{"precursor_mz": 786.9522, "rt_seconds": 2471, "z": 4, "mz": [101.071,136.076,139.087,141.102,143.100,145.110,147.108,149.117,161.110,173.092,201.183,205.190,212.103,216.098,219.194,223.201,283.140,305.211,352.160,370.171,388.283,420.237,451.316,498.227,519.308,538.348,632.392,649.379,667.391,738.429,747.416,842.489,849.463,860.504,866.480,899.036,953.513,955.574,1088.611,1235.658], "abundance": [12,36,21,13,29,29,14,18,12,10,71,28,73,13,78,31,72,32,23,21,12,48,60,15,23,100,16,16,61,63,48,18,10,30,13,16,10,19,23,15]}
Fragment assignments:
m/z 101.071: immonium Q
m/z 136.076: immonium Y
m/z 212.103: internal-PN
m/z 216.098: internal-SQ
m/z 283.140: internal-PNA
m/z 305.211: whole tag
m/z 370.171: internal-PNAS
m/z 420.237: b1
m/z 451.316: y1
m/z 498.227: internal-PNASQ
m/z 519.308: b2
m/z 538.348: y2
m/z 632.392: b3
m/z 649.379: y3-H2O
m/z 667.391: y3
m/z 738.429: y4
m/z 747.416: b4
m/z 842.489: b9++
m/z 849.463: y5-NH3
m/z 860.504: b5
m/z 866.480: y5
m/z 899.036: b10++
m/z 953.513: y6
m/z 955.574: b11++
m/z 1088.611: b7
m/z 1235.658: y9
ID: (+304.21)-DVLDLLDK(+304.21)YLIPNASQAESK(+304.21) (confidence 0.99)
Modifications: an iTRAQ 8-plex tag on the N-terminus, an iTRAQ 8-plex tag on K8 and an iTRAQ 8-plex tag on K20
Theoretical neutral mass: 3143.7846 Da
Error: -1.6 ppm
Matched intensity: 69%
Bond coverage: 15 of 19
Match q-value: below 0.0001
Source protein: Tyrosine 3-monooxygenase/tryptophan 5-monooxygenase activation protein beta (A0A3Q1EX48)
Protein's organism: Acanthochromis polyacanthus
Precursor neutral mass: 3143.780 Da
Order not fixed by the main ion series: L6-D7, K8-Y9, P12-A14

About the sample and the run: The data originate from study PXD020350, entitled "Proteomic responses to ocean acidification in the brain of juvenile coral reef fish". The sample derives from Acanthochromis polyacanthus. Conditions of this sample: material: whole brain; time: juvenile, 5 weeks old; extract: protein, tryptic peptides, SCX fractionated; mixed channels: control and elevated CO2 (short-term, long-term, inter-generational) for sensitive and tolerant parental phenotypes. Enzyme: trypsin. Instrument of acquisition: Q Exactive HF.